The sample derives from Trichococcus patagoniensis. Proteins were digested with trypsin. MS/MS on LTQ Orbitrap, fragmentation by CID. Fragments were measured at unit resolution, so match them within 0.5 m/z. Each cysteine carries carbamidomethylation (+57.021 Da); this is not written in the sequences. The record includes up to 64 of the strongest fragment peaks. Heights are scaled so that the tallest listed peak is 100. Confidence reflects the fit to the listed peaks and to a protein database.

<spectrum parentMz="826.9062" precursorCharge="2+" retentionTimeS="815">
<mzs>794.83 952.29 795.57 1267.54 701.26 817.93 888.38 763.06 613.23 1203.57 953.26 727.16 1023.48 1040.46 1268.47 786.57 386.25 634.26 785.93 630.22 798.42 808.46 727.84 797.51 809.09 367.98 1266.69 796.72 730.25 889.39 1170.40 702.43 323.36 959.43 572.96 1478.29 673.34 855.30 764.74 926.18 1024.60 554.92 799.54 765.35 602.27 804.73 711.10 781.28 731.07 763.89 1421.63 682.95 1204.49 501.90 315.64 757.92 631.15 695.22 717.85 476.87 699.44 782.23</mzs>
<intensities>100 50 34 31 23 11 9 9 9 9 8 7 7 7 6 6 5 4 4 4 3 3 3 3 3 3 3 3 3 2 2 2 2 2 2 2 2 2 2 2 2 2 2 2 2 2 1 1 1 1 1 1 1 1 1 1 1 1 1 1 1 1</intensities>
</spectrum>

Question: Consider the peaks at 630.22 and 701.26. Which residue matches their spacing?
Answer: Measured gap 71.04 versus residue mass 71.04: a match to alanine (A).

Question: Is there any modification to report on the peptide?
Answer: Yes: oxidation on M13.

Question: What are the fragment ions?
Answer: 367.98 is b4-18, 386.25 is b4, 613.23 is y5 or b6-17, 630.22 is b6, 631.15 is b6 isotope, 701.26 is b7, 702.43 is b7 isotope, 763.06 is y15^2+, 817.93 is parent-18^2+, 952.29 is y9, 953.26 is y9 isotope, 1040.46 is b11, 1170.40 is y11, 1266.69 is b13-18, 1267.54 is y12, 1268.47 is y12 isotope

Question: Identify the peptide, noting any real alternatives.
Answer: KAGEPFAPGANPM(ox)HGR, confident, 99%

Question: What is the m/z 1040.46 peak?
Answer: Peak at m/z 1040.46, assigned b11: the first 11 residues (KAGEPFAPGAN), charge 1+.